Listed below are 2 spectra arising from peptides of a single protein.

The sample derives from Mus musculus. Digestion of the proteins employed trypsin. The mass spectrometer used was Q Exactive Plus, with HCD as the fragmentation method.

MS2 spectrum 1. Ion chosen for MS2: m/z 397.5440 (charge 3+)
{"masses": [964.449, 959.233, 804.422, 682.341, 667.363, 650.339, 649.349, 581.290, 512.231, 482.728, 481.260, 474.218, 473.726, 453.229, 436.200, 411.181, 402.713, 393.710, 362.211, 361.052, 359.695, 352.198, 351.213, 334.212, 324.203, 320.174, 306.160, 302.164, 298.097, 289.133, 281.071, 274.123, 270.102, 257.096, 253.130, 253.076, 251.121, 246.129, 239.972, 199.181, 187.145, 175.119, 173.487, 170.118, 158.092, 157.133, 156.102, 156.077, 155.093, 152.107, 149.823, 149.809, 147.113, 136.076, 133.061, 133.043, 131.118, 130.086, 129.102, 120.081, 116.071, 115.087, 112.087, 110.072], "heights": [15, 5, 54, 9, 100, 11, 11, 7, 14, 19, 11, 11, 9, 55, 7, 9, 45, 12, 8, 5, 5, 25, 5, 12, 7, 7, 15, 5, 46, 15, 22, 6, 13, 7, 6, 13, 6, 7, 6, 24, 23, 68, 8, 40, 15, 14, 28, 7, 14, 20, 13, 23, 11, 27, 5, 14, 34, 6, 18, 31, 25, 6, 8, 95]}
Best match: ILC(cam)HK(hib)FMR (prob. 90%)
Marked peaks: Imm-H at 110.072, Imm-R-NH3 at 112.087, Imm-F at 120.081, Imm-C(cam) at 133.043, y(1)-NH3 at 158.092, y(1) at 175.119, a(2) at 199.181, int. LC(cam)-CO at 246.129, int. C(cam)H-CO at 270.102, int. LC(cam) at 274.123, y(2)-NH3 at 289.133, int. C(cam)H at 298.097, y(2) at 306.160, int. HK(hib)-CO at 324.203, int. K(hib)F-CO at 334.212, int. HK(hib) at 352.198, int. K(hib)F at 362.211, y(5)++ at 402.713, int. LC(cam)H at 411.181, y(3)-NH3 at 436.200, y(3) at 453.229, y(6)-NH3++ at 474.218, y(6)++ at 482.728, int. C(cam)HK(hib) at 512.231, y(4)-H2O at 649.349, y(4)-NH3 at 650.339, y(4) at 667.363, y(5) at 804.422, y(6) at 964.449

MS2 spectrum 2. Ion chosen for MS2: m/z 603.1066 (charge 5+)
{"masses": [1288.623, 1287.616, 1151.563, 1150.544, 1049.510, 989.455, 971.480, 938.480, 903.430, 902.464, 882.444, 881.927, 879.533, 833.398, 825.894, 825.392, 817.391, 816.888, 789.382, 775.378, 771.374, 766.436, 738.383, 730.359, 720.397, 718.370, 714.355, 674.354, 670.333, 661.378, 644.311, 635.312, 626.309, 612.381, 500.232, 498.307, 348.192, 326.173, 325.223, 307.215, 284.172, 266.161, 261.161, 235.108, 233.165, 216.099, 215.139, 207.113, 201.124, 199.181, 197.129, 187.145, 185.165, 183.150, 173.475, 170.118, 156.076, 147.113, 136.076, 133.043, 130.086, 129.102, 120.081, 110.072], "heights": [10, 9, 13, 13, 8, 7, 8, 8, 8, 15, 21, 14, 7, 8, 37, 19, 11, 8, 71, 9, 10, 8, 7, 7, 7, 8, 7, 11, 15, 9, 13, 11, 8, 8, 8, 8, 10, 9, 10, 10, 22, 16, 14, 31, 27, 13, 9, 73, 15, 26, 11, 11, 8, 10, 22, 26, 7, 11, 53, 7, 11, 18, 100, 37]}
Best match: KPVEGYDISFLITNFHTEQMYK(hib)HK (prob. 90%)
Marked peaks: Imm-H at 110.072, Imm-F at 120.081, y(1)-H2O at 129.102, y(1)-NH3 at 130.086, Imm-Y at 136.076, y(1) at 147.113, int. IT-CO at 187.145, int. PV at 197.129, int. IS at 201.124, int. SF-CO at 207.113, int. IT at 215.139, int. TN at 216.099, int. FL-CO at 233.165, int. SF at 235.108, int. FL at 261.161, y(2)-H2O at 266.161, y(2) at 284.172, b(3)-H2O at 307.215, b(3) at 325.223, int. PVE at 326.173, int. ISF at 348.192, y(3) at 498.307, y(9)-H2O++ at 635.312, y(9)++ at 644.311, y(4) at 661.378, b(6) at 674.354, b(7)-H2O at 771.374, y(5)-NH3 at 775.378, b(7) at 789.382, y(12)-NH3++ at 816.888, y(12)-NH3++ 13C at 817.391, y(12)++ at 825.392, y(13)++ at 881.927, b(8) at 902.464, y(6)-NH3 at 903.430, y(14)++ at 938.480, b(9)-H2O at 971.480, y(7) at 1049.510, y(8) at 1150.544, y(9) at 1287.616, y(9) 13C at 1288.623

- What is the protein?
  Actin-related protein 2/3 complex subunit 4 (Arpc4, P59999).

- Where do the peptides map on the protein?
  ILCHKFMR (85-92), KPVEGYDISFLITNFHTEQMYKHK (107-130).

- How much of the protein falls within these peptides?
  Of the 168 residues in the protein, the peptides cover 32, or 19%.